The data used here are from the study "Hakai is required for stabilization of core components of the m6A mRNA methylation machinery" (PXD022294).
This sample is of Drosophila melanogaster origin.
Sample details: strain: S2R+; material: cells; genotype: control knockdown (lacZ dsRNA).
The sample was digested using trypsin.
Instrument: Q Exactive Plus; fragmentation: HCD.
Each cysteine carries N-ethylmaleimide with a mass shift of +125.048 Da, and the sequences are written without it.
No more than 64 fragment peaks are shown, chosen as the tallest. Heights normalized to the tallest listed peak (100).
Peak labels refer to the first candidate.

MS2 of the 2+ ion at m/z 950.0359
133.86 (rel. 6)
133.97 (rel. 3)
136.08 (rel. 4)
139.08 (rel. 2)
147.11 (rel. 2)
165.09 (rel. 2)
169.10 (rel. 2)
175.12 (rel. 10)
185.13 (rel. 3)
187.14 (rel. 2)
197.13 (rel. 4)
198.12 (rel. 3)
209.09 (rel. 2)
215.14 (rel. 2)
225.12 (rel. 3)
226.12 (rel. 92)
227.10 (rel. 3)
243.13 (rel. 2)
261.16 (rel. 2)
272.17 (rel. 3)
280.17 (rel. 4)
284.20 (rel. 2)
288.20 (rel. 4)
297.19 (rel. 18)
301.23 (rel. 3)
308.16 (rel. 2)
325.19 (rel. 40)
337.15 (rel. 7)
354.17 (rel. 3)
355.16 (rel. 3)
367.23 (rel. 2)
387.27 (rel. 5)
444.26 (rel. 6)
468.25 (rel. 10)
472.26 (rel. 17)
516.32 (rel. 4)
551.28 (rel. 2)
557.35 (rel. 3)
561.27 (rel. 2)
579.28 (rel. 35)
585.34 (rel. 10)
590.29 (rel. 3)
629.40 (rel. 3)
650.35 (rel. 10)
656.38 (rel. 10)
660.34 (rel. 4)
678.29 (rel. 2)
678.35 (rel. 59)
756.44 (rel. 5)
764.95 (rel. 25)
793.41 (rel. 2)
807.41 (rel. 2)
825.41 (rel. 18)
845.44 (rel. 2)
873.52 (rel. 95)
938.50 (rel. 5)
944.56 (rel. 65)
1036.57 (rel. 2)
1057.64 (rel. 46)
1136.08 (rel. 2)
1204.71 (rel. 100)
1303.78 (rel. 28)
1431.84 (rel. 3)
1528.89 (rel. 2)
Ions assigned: [(175.12, "y1 +R"), (288.20, "y2 +I"), (387.27, "y3 +V"), (516.32, "y4 +E"), (629.40, "y5 +L"), (873.52, "y7 +PF"), (944.56, "y8 +A"), (1057.64, "y9 +L"), (1204.71, "y10 +F"), (1303.78, "y11 +V"), (1431.84, "y12 +Q"), (1528.89, "y13 +P"), (764.95, "y13^2"), (468.25, "b4"), (756.44, "y13-NH3^2"), (225.12, "b2-NH3"), (354.17, "b3-NH3"), (579.28, "b5-NH3"), (678.35, "b6-NH3"), (825.41, "b7-NH3"), (938.50, "b8-NH3"), (169.10, "int AP"), (185.13, "int LA"), (198.12, "int PQ-CO"), (209.09, "int EP-H2O"), (215.14, "int IE-CO"), (226.12, "int PQ"), (227.10, "int EP"), (243.13, "int IE"), (261.16, "int FL"), (325.19, "int PQV"), (337.15, "int EPQ-H2O"), (355.16, "int EPQ"), (472.26, "int PQVF"), (585.34, "int PQVFL"), (656.38, "int PQVFLA")]
Call: QIEPQVFLAPFLEVIR - high
Modified residues: none
Chemical formula: C91H143N21O23
Theoretical neutral mass: 1898.0666 Da
Precursor mass error: -4.9 ppm
Share of listed intensity explained: 88%
Bonds covered: 12 of 15
Source protein: Golgi-specific brefeldin A-resistance guanine nucleotide exchange factor 1 (garz, A1Z8W8)
Neutral mass: 1898.057 Da
Order taken from the database: Q1-E3, P10-F11